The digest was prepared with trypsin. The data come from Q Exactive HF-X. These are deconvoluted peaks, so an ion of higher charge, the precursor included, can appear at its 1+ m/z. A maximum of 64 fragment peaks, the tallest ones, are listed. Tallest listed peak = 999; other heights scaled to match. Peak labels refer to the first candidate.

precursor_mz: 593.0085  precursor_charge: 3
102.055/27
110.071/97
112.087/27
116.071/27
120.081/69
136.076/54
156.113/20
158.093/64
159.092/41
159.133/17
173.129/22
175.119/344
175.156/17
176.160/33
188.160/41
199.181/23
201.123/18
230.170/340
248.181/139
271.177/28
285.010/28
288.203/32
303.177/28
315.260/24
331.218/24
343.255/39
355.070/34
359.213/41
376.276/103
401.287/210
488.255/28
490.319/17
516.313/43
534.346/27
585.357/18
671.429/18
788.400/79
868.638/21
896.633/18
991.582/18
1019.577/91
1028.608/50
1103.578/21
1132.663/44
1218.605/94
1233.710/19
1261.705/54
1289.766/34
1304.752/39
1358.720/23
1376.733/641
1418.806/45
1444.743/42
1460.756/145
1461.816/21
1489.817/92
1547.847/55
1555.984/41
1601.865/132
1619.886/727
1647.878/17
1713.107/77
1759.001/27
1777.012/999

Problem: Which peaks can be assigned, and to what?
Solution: 102.055: immonium E, 112.087: immonium R-NH3, 158.093: y1-NH3, 175.119: y1, 230.170: whole tag, 271.177: y2-NH3, 288.203: y2, 331.218: a1, 359.213: b1, 401.287: y3, 488.255: b2, 516.313: y4, 991.582: a5, 1019.577: b5, 1132.663: b6, 1233.710: a7, 1261.705: b7, 1289.766: y9, 1358.720: b8-H2O, 1376.733: b8, 1418.806: y10, 1461.816: a9, 1489.817: b9, 1777.012: precursor

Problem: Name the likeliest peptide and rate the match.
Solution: (+229.16)-EESSK(+229.16)LEDLLR [firm]

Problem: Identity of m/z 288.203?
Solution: The ion observed at m/z 288.203 is y2. It represents the last 2 residues (LR), charge 1+.

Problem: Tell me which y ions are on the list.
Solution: y1, y2, y3, y4, y9 and y10.

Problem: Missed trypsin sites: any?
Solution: 1: after K5.